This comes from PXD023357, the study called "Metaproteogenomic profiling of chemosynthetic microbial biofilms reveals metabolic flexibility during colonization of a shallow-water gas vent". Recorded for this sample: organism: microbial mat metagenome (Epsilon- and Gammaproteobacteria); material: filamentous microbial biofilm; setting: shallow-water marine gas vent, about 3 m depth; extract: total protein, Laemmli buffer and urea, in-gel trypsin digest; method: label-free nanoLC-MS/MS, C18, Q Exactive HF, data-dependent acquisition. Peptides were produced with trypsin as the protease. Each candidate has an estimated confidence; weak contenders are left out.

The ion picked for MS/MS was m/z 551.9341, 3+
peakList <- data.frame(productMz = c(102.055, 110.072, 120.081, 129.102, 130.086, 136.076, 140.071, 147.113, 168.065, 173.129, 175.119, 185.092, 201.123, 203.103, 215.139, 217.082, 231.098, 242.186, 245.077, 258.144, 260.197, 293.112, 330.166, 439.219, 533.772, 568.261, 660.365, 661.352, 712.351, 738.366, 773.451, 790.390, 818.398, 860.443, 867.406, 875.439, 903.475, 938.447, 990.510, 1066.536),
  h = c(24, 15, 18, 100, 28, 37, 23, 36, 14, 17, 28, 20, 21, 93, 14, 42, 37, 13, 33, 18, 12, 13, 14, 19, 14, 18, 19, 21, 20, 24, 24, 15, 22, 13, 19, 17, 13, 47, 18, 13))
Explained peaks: y1 (147.113); y3 (439.219); y4 (568.261); y6 (738.366); y7 (867.406); y8 (938.447); y9 (1066.536); y9^2 (533.772); y12^2 (712.351); b2 (231.098); y1-H2O (129.102); y1-NH3 (130.086); y2-H2O (258.144); a2 (203.103); internal-ED-CO (217.082); internal-LK (242.186); internal-ED (245.077); internal-EY (293.112); immonium E (102.055); immonium Y (136.076)
Leading candidate: TEDELKAEGIEYEK
ID confidence: 0.99
PTMs: none | Monoisotopic mass: 1652.7781 Da | Mass error: +1.4 ppm | Bonds covered: 8 of 13 | Observed mass: 1652.780 Da | Residues whose order the peaks leave open: T1-E2, D3-L5, G9-I10, Y12-E13